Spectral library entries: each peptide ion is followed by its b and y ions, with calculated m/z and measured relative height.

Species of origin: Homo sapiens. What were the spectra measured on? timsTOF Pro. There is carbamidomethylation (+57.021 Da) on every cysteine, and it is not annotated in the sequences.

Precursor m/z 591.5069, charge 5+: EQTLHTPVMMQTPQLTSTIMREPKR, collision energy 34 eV
(303.214,88) [y2]
(529.309,85) [y4]
(609.299,49) [b5]
(609.835,26) [y10(2+)]
(666.377,100) [y11(2+)]
(710.347,37) [b6]
(730.406,40) [y12(2+)]
(778.932,86) [y13(2+)]
(893.486,68) [y15(2+)]
(1037.508,68) [b9]
(1168.549,7) [b10]
(1173.111,7) [y20(2+)]
(1556.858,7) [y13]

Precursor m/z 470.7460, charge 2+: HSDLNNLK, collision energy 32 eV
(225.098,100) [b2]
(340.125,27) [b3]
(453.209,17) [b4]
(488.283,38) [y4]
(716.394,48) [y6]
(794.379,49) [b7]

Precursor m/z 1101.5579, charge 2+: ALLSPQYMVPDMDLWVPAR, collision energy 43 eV
(343.209,73) [y3]
(385.245,66) [b4]
(482.297,47) [b5]
(610.356,43) [b6]
(628.357,51) [y5]
(741.441,50) [y6]
(773.419,43) [b7]
(904.460,100) [b8]
(1003.528,56) [b9]
(1100.581,73) [b10]
(1102.535,76) [y9]
(1199.588,42) [y10]
(1215.608,49) [b11]

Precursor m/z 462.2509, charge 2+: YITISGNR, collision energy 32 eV
(346.183,30) [y3]
(433.215,100) [y4]
(546.299,73) [y5]
(647.347,52) [y6]
(760.431,55) [y7]

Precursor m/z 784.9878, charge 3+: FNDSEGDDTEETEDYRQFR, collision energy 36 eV
(377.146,47) [b3]
(464.178,54) [b4]
(622.289,64) [y9(2+)]
(737.334,100) [y11(2+)]
(769.410,46) [y5]
(794.847,72) [y12(2+)]
(852.361,46) [y13(2+)]
(880.872,65) [y14(2+)]
(945.393,73) [y15(2+)]
(988.909,54) [y16(2+)]
(1046.422,19) [y17(2+)]
(1103.444,55) [y18(2+)]

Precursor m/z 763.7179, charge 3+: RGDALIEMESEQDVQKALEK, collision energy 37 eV
(389.239,68) [y3]
(460.277,53) [y4]
(513.278,74) [b5]
(588.372,46) [y5]
(626.362,7) [b6]
(637.833,76) [y11(2+)]
(716.430,35) [y6]
(755.405,72) [b7]
(767.875,65) [y13(2+)]
(815.499,57) [y7]
(832.396,65) [y14(2+)]
(851.391,52) [b15(2+)]
(886.445,56) [b8]
(930.525,41) [y8]
(1015.488,100) [b9]
(1058.584,43) [y9]
(1231.562,15) [b11]

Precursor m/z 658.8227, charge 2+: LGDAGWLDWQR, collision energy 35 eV
(286.140,68) [b3]
(489.257,36) [y3]
(600.278,20) [b6]
(604.284,71) [y4]
(717.368,55) [y5]
(903.447,57) [y6]
(960.469,45) [y7]
(1031.506,37) [y8]
(1146.533,100) [y9]
(1203.554,25) [y10]

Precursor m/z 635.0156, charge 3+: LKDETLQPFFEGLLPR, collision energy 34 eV
(486.256,66) [b4]
(555.361,71) [y5]
(684.404,66) [y6]
(700.388,93) [b6]
(831.472,100) [y7]
(978.541,88) [y8]
(1075.594,65) [y9]

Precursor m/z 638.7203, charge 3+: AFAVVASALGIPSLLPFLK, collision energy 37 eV
(389.218,56) [b4]
(457.789,96) [y8(2+)]
(488.287,91) [b5]
(504.318,57) [y4]
(514.331,100) [y9(2+)]
(559.324,47) [b6]
(646.356,56) [b7]
(717.393,44) [b8]
(730.486,67) [y6]
(830.477,42) [b9]
(914.571,62) [y8]
(1000.583,19) [b11]
(1084.677,10) [y10]

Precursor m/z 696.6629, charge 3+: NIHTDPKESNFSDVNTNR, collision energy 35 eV
(145.085,8) [y2(2+)]
(365.193,80) [b3]
(504.252,77) [y4]
(511.749,60) [b9(2+)]
(581.268,59) [b5]
(603.321,62) [y5]
(642.304,100) [b11(2+)]
(678.321,58) [b6]
(718.348,39) [y6]
(743.334,73) [b13(2+)]
(754.360,61) [y13(2+)]
(805.380,60) [y7]
(806.416,54) [b7]
(849.890,8) [b15(2+)]
(862.398,75) [y15(2+)]
(900.413,27) [b16(2+)]
(930.927,58) [y16(2+)]
(952.448,51) [y8]
(1153.523,15) [y10]
(1283.601,27) [b11]
(1507.714,43) [y13]

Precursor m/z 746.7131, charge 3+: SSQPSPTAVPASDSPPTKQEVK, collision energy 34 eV
(375.224,39) [y3]
(507.285,79) [y9(2+)]
(692.359,76) [y13(2+)]
(741.894,45) [y14(2+)]
(827.936,58) [y16(2+)]
(829.478,27) [y7]
(876.462,100) [y17(2+)]
(968.505,47) [y19(2+)]
(1013.563,37) [y9]
(1383.711,26) [y13]

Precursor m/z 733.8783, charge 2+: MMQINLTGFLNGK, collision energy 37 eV
(318.177,57) [y3]
(391.147,100) [b3]
(431.261,55) [y4]
(504.231,59) [b4]
(578.330,42) [y5]
(618.274,33) [b5]
(635.351,79) [y6]
(731.358,34) [b6]
(736.399,80) [y7]
(832.406,29) [b7]
(849.483,72) [y8]
(963.526,82) [y9]
(1036.495,25) [b9]
(1076.610,44) [y10]
(1204.668,51) [y11]